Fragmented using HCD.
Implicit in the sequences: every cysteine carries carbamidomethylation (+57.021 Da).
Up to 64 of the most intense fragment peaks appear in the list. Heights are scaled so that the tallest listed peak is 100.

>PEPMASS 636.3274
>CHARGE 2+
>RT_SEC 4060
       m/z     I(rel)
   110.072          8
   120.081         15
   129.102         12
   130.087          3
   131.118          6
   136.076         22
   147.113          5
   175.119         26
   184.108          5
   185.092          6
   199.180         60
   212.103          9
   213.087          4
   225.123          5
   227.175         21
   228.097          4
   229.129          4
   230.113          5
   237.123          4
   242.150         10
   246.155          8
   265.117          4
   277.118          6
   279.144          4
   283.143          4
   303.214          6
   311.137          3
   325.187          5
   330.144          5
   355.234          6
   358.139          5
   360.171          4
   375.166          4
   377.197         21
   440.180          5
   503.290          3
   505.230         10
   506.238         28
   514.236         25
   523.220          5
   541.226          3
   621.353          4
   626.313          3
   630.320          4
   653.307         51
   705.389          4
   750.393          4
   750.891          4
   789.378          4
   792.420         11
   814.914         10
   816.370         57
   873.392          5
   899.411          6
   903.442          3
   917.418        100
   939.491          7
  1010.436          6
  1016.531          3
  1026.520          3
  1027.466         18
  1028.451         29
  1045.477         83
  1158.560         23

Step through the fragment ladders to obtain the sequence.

Since the precursor at m/z 636.3274 has charge 2+, its neutral mass is 1270.640 Da.

y series, C-terminal residue first, counted from water plus a proton (19.018):
y1 175.119: +156.101 = R
y2 246.155: +71.036 = A
y3 377.197: +131.042 = M
y4 506.238: +129.041 = E
y5 653.307: +147.069 = F
y6 816.370: +163.063 = Y
y7 917.418: +101.048 = T
y8 1045.477: +128.059 = Q
y9 1158.560: +113.083 = L/I
Subtracting the last y ion from MH+: 113.09 = L/I

Here is the b series, read from the N-terminus and starting from a proton (1.007):
b2 227.175: +226.168 = a gap consistent with L/I + L/I
b3 355.234: +128.059 = Q

The peptide ILQTYFEMAR is the match, with a theoretical mass of 1270.638 Da. The mass differences alone cannot distinguish L from I.

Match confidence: very high
Marked peaks:
y7	917.418
y8	1045.477
a2	199.180
y6	816.370
y5	653.307
y8-NH3	1028.451
y4	506.238
y1	175.119
y8-H2O(2+)	514.236
y9	1158.560
imm(Y)	136.076
b2	227.175
y3	377.197
y8-H2O	1027.466
imm(F)	120.081
int(LQ)	242.150
int(QT-H2O)	212.103
y2	246.155
b3	355.234
int(FE)	277.118
y7-H2O	899.411
int(YFE)	440.180
int(QT)	230.113
y3-NH3	360.171
int(TY)	265.117
int(TY-CO)	237.123
int(YF-CO)	283.143
y2-NH3	229.129
int(YF)	311.137
int(TYFE)	541.226